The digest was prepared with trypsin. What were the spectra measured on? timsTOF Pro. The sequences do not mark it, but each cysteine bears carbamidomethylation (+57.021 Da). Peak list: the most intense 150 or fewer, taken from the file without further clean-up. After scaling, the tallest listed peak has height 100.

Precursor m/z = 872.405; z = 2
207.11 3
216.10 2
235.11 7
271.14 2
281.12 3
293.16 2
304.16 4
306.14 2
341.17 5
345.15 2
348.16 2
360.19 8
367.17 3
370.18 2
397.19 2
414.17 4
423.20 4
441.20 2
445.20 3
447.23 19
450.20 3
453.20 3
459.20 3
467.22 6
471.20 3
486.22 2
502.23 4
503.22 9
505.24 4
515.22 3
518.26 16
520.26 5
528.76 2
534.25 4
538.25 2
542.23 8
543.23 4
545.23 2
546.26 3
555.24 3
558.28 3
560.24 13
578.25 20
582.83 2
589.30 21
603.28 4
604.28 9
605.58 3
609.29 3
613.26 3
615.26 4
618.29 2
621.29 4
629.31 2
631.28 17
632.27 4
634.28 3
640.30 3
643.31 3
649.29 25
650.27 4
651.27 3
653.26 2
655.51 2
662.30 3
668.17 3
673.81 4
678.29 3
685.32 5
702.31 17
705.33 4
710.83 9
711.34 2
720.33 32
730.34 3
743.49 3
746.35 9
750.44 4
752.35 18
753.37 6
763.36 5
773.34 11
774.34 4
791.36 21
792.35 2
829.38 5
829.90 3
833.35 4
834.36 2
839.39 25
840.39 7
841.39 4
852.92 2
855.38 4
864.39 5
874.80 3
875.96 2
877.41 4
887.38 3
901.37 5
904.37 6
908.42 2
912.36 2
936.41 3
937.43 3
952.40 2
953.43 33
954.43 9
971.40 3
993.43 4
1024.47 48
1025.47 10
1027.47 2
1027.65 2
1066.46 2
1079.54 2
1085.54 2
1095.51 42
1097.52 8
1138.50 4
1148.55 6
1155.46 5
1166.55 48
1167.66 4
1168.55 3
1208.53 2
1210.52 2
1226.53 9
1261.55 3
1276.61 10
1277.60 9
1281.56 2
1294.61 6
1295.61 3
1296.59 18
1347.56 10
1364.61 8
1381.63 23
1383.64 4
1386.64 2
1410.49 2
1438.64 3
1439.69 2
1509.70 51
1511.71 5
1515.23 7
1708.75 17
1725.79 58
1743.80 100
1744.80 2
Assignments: 447.23 is y4 | 518.26 is y5 | 589.30 is y6 | 752.35 is y7 | 839.39 is y8 | 953.43 is y9 | 1024.47 is y10 | 1095.51 is y11 | 1166.55 is y12 | 1294.61 is y13 | 1381.63 is y14 | 1438.64 is y15 | 1509.70 is y16 | 235.11 is b2 | 450.20 is b5 | 578.25 is b6 | 649.29 is b7 | 720.33 is b8 | 791.36 is b9 | 1226.53 is b13 | 936.41 is y9-NH3 | 1148.55 is y12-H2O | 1276.61 is y13-H2O | 1364.61 is y14-NH3 | 710.83 is y15-H2O++ | 746.35 is y16-H2O++ | 345.15 is b4-H2O | 560.24 is b6-H2O | 631.28 is b7-H2O | 632.27 is b7-NH3 | 702.31 is b8-H2O | 773.34 is b9-H2O | 887.38 is b10-H2O | 1208.53 is b13-H2O | 207.11 is a2 | 1743.80 is precursor | 271.14 is int. QAA | 711.34 is y15-H2O++ isotope | 774.34 is b9-H2O isotope | 840.39 is y8 isotope | 841.39 is y8 2nd isotope | 954.43 is y9 isotope | 1025.47 is y10 isotope | 1277.60 is y13-H2O isotope | 1295.61 is y13 isotope | 1744.80 is precursor isotope
Peptide call: SFAGSQAAANSYAASNAR
Confidence: confident, 99%
Close rivals: none
Modified residues: none
Monoisotopic mass: 1742.7972 Da
Intensity explained: 62%
Bond coverage: 13 of 17
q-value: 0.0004
Neutral mass: 1742.795 Da
Stretches of unproven order: S1-F2, S15-R18